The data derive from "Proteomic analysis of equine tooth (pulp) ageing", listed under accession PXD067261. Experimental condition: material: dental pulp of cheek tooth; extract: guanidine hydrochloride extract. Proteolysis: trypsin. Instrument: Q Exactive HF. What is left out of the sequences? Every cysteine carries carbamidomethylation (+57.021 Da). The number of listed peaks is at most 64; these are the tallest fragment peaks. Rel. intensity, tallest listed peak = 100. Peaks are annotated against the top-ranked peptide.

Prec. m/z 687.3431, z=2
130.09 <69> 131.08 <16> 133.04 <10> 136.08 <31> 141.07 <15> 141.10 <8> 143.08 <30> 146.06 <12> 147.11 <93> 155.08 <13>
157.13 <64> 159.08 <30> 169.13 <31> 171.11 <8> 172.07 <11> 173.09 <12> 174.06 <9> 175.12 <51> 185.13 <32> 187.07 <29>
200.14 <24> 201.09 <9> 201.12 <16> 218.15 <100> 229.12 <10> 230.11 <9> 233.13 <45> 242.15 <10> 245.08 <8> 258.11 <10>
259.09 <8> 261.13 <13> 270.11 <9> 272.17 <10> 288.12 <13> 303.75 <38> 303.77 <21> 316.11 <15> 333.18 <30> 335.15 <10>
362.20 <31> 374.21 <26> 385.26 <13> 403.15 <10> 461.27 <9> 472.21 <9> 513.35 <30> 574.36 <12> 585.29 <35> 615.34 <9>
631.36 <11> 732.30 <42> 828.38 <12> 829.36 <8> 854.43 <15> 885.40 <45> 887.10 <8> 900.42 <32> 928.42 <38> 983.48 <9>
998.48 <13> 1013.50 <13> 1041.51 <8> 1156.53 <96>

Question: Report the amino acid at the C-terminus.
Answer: Lysine, symbol K.

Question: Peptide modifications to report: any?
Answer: Yes. Mods: acetylation on the N-terminus.

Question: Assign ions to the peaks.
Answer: 130.09 -> y(1)-NH3 | 146.06 -> a(1) | 147.11 -> y(1) | 174.06 -> b(1) | 200.14 -> y(2)-H2O | 201.12 -> y(2)-NH3 | 218.15 -> y(2) | 333.18 -> y(3) | 732.30 -> b(6) | 829.36 -> b(7) | 900.42 -> a(8) | 928.42 -> b(8) | 1041.51 -> b(9) | 1156.53 -> b(10)

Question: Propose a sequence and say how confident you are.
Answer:
1) [Acetyl]-MEGSREPVLDAK, probability 0.99
Probably mixed in: AATGEEVSAEDLGGADLHCR [z=3] - 143.08 -> b(2) | 175.12 -> y(1) | 335.15 -> y(2) | 472.21 -> y(3) | 585.29 -> y(4) | 828.38 -> y(7) | 885.40 -> y(8) | 998.48 -> y(9)